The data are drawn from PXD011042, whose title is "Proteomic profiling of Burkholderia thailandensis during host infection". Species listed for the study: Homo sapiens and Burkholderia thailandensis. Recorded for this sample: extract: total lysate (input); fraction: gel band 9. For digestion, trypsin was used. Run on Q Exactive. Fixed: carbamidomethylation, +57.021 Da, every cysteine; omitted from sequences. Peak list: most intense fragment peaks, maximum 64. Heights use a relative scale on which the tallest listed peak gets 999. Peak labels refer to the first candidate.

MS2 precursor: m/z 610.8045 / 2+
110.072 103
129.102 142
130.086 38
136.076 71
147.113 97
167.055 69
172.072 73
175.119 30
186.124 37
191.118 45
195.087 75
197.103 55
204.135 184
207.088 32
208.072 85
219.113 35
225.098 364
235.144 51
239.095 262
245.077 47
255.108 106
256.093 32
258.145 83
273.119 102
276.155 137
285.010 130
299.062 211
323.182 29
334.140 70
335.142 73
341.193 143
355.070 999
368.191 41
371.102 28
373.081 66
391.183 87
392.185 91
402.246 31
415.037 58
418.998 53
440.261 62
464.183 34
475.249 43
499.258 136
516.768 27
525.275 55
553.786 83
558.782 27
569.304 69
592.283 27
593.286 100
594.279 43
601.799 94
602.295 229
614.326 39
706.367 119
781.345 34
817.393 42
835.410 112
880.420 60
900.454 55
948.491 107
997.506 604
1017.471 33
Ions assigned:
* 147.113 = y1 +K
* 204.135 = y2 +G
* 341.193 = y3 +H
* 440.261 = y4 +V
* 569.304 = y5 +E
* 706.367 = y6 +H
* 835.410 = y7 +Q[Deamidated]
* 948.491 = y8 +L
* 525.275 = y9++ +T
* 553.786 = y10++ +G
* 172.072 = b2 +NG
* 273.119 = b3 +T
* 781.345 = b7
* 391.183 = b7++
* 880.420 = b8 +V
* 1017.471 = b9 +H
* 129.102 = y1-H2O
* 130.086 = y1-NH3
* 186.124 = y2-H2O
* 323.182 = y3-H2O
* 276.155 = y5-H2O++
* 817.393 = y7-H2O
* 516.768 = y9-NH3++
* 255.108 = b3-H2O
* 256.093 = b3-NH3
* 368.191 = b4-H2O
* 601.799 = parent-H2O++
* 602.295 = parent-NH3++
* 110.072 = imm. H
ID: NGTLQ[Deamidated]HEVHGK - near certain, 99%
Formula: C51H81N17O18 | Calculated mass: 1219.5945 Da | Precursor error: -0.1 ppm | Bonds covered: 10 of 10 | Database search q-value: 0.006 | From protein: Small ribosomal subunit protein uS5 (rpsE, Q2SU44) | Location: 84-94 | Measured neutral mass: 1219.594 Da | Residues the ladder does not order: none